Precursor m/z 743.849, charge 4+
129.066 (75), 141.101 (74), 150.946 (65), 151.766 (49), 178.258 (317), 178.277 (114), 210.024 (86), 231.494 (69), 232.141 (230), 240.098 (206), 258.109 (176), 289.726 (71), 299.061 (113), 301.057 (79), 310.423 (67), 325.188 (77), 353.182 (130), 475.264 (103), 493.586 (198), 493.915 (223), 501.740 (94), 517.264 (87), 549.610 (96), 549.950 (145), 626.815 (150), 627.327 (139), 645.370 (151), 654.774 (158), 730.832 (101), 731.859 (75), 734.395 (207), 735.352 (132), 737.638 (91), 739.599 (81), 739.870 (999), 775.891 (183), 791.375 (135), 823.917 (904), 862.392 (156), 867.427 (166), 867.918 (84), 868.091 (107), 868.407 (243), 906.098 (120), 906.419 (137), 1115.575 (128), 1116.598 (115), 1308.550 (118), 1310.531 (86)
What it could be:
1. EQLTEHNGTDNSPAPEHNQEVGLKDGR (confidence 90%)
Elemental formula: C121H190N40O48
From protein: G kinase-anchoring protein 1 (Gkap1, Q9JMB0)
Position in protein: 228-254
Neutral mass: 2971.367 Da
Order taken from the database: E1-Q2, L3-E5, H6-N11, P15-E16, N18-V21, G22-L23, K24-D25, G26-R27
Assigned peaks: {"y2": 232.141, "b2-H2O": 240.098, "b2": 258.109, "b3-H2O": 353.182, "y4": 475.264, "y13+++": 493.586, "y13+++ isotope": 493.915, "y14+++": 517.264, "y15+++": 549.610, "y11++": 626.815, "y6": 645.370, "b12-H2O++": 654.774, "precursor-NH3++++": 739.599, "y13++": 739.870, "y22+++": 791.375, "y15++": 823.917, "y16++": 867.427, "y10": 1115.575, "b12-H2O": 1308.550}

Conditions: The sample was taken from Mus musculus. The study profiles the protein composition of 80S monosomes purified from nine adult mouse tissues to look for tissue-specific ribosome heterogeneity. It also profiles testes at 1, 2, 3 and 4 weeks after birth to follow ribosome composition during testis development. Sample conditions: material: testis; time: adult; extract: 80S ribosome (monosome) proteins. The enzyme used for digestion was trypsin. The spectra come from Orbitrap Fusion Lumos, and fragmentation was by HCD.